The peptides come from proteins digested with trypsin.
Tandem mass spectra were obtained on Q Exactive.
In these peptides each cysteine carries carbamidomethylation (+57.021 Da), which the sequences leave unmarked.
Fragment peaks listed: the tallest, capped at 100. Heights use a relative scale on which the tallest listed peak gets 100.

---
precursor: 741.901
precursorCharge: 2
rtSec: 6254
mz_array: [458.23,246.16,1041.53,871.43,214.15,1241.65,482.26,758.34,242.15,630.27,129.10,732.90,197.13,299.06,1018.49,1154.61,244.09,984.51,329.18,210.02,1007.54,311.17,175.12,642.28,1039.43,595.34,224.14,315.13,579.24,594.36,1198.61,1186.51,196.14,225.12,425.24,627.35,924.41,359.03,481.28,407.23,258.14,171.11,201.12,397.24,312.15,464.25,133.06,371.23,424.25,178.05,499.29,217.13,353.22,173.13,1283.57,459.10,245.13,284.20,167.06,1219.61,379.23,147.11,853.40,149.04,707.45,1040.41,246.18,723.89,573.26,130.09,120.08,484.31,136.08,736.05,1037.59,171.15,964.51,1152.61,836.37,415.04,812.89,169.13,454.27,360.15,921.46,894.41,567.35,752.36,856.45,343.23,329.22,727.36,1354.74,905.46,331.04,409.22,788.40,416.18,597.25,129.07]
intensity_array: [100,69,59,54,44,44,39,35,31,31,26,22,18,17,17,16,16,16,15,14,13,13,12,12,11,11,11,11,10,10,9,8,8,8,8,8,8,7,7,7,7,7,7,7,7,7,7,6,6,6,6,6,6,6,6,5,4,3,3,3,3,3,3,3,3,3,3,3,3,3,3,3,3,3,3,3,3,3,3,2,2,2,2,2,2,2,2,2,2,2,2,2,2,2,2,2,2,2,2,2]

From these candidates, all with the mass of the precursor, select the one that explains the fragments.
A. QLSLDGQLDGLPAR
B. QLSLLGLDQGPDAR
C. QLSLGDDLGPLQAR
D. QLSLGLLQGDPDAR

D fits best.

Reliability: 99%
Peak annotations: 171.11 -> internal LG, 173.13 -> internal LS-CO, 175.12 -> y1, 201.12 -> internal LS, 214.15 -> a2, 224.14 -> b2-H2O, 225.12 -> b2-NH3, 242.15 -> b2, 246.16 -> y2, 258.14 -> internal SLG, 284.20 -> internal LGL, 311.17 -> b3-H2O, 312.15 -> b3-NH3, 329.18 -> b3, 371.23 -> internal LSLG, 424.25 -> b4-H2O, 425.24 -> b4-NH3, 458.23 -> y4, 481.28 -> b5-H2O, 482.26 -> b5-NH3, 499.29 -> b5, 573.26 -> y5, 594.36 -> b6-H2O, 595.34 -> b6-NH3, 707.45 -> b7-H2O, 732.90 -> precursor-H2O 2+, 758.34 -> y7, 871.43 -> y8, 984.51 -> y9, 1007.54 -> b10-H2O, 1041.53 -> y10, 1154.61 -> y11, 1241.65 -> y12, 1354.74 -> y13